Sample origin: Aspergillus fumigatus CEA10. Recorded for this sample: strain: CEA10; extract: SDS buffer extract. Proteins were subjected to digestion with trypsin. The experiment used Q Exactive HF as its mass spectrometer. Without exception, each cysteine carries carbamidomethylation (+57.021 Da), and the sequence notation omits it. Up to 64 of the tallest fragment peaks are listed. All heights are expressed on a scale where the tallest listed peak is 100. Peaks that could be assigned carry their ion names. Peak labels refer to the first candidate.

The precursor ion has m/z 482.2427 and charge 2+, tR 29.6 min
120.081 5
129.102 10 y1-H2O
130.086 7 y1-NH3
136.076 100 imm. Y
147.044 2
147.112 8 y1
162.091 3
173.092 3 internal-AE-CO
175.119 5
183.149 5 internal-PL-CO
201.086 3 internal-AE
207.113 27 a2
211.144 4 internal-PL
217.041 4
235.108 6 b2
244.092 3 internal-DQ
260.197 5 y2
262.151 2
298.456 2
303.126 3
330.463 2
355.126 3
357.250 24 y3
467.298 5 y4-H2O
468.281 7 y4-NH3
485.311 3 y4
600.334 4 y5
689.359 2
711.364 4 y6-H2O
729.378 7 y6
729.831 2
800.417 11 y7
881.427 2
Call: YAEDQPLK
P(correct): 99%
Mass error: -0.1 ppm
Species: Aspergillus fumigatus
Measured neutral mass: 962.471 Da